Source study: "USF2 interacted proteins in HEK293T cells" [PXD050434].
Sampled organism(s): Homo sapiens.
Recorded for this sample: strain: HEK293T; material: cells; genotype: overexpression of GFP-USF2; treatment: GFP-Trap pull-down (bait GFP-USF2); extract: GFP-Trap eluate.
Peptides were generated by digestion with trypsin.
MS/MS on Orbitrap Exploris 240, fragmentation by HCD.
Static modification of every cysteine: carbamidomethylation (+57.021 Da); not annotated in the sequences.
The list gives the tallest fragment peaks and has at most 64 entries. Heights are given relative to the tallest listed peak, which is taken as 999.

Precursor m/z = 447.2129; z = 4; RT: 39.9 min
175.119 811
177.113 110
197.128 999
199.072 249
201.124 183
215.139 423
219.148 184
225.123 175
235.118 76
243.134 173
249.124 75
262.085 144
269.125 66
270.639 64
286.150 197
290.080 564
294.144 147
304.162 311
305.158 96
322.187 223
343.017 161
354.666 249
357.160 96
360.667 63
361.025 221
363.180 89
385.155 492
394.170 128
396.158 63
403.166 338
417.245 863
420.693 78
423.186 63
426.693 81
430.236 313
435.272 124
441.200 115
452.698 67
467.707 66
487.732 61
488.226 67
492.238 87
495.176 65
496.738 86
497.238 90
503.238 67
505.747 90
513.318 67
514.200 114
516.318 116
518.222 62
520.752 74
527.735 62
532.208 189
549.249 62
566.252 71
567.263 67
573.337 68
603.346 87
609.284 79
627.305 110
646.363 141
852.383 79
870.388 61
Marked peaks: 175.119 y1 | 215.139 a2 | 225.123 b2-18 | 243.134 b2 | 262.085 CE-28 internal | 286.150 y2-18 | 290.080 CE internal | 304.162 y2 | 385.155 b3-18 | 403.166 b3 | 417.245 y3 | 426.693 y7-18^2+ | 492.238 y8^2+ | 514.200 b4-18 | 516.318 y4 | 520.752 y9^2+ | 532.208 b4 | 603.346 y5 | 852.383 y7-18 | 870.388 y7
Peptide call: EICELTGIDQSVLER with an aluminium ion in place of three protons (+23.958 Da) (unlocalised)
Probability: 0.90